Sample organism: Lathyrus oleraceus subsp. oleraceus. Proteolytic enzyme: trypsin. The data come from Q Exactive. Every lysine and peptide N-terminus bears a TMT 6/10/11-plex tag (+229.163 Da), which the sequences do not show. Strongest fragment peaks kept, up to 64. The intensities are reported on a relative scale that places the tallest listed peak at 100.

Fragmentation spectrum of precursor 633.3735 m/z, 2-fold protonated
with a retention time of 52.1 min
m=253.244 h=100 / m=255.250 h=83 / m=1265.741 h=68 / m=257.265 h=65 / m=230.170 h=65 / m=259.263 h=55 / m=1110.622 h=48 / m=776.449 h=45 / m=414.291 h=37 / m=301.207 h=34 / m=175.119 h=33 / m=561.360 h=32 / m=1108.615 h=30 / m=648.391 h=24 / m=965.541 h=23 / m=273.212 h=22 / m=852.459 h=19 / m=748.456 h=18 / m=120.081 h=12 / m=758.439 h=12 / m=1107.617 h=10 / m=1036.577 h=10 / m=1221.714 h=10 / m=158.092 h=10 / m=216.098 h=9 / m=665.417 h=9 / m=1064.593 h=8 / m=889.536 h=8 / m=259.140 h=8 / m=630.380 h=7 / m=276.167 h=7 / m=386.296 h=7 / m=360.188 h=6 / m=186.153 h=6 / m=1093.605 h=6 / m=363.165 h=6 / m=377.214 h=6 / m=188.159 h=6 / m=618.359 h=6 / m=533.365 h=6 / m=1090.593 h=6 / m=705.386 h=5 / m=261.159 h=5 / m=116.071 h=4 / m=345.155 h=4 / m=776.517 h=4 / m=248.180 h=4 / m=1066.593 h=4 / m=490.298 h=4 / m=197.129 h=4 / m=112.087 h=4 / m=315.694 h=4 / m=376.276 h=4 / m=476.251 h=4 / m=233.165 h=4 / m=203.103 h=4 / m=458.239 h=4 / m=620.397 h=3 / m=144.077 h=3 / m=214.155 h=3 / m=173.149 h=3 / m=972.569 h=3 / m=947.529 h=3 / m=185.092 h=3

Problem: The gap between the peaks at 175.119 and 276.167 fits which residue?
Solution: Difference 101.048, in line with threonine (T) (residue mass 101.048).

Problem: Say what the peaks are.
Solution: 112.087: immonium R-NH3 | 120.081: immonium F | 158.092: y1-NH3 | 175.119: y1 | 230.170: cleaved tag | 259.140: y2-NH3 | 273.212: a1 | 276.167: y2 | 301.207: b1 | 345.155: internal FSQ-H2O | 360.188: y3-NH3 | 363.165: internal FSQ | 377.214: y3 | 386.296: a2 | 414.291: b2 | 476.251: internal LFSQ | 490.298: y4 | 533.365: a3 | 561.360: b3 | 618.359: y5 | 620.397: a4 | 630.380: b4-H2O | 648.391: b4 | 705.386: y6 | 748.456: a5 | 758.439: b5-H2O | 776.449: b5 | 852.459: y7 | 889.536: b6 | 947.529: y8-H2O | 965.541: y8 | 972.569: b7-H2O | 1265.741: precursor

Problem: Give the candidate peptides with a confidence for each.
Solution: ALFSQITTR, probability 99%

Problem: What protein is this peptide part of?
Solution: NAD(P)-binding domain-containing protein (KIW84_034442, A0A9D4Y402, Pisum sativum), residues 320 to 328.

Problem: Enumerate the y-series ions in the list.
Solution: y1, y2, y3, y4, y5, y6, y7 and y8.

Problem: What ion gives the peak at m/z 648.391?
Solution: The ion b4 gives the peak at m/z 648.391; it corresponds to the first 4 residues (ALFS), charge 1+.